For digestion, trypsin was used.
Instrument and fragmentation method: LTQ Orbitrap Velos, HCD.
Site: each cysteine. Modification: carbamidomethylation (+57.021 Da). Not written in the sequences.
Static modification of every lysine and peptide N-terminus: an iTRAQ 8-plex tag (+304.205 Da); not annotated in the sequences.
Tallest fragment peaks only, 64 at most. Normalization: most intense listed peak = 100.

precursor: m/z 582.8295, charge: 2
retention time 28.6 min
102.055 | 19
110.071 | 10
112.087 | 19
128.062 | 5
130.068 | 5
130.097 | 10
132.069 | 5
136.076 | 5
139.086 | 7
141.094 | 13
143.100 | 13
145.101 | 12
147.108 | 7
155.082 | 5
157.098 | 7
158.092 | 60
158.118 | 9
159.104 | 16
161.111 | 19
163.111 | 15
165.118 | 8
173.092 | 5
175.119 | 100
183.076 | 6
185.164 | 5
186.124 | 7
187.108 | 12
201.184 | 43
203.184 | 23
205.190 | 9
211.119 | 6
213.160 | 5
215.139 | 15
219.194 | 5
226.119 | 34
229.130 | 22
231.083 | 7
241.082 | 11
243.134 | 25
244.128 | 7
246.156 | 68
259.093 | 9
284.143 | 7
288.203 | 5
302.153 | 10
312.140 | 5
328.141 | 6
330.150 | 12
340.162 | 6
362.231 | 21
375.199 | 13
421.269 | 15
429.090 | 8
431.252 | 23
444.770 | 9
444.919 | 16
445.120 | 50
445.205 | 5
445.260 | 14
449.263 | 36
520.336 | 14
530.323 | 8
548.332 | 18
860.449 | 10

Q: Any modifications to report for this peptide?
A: No modifications to list.

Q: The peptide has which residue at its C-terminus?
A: Arginine, R.

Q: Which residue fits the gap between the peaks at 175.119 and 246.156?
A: The separation is 71.037, consistent with alanine (A) at residue mass 71.037.

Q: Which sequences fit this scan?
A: GSVLEEAR - near certain

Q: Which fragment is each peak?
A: 102.055 [immonium E]; 112.087 [immonium R-NH3]; 158.092 [y1-NH3]; 175.119 [y1]; 229.130 [y2-NH3]; 246.156 [y2]; 362.231 [b1]; 375.199 [y3]; 421.269 [a2]; 431.252 [b2-H2O]; 449.263 [b2]; 520.336 [a3]; 530.323 [b3-H2O]; 548.332 [b3]

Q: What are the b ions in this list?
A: b1, b2 and b3.

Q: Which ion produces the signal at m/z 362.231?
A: At m/z 362.231 the ion is b1, which denotes the first residue (G), charge 1+.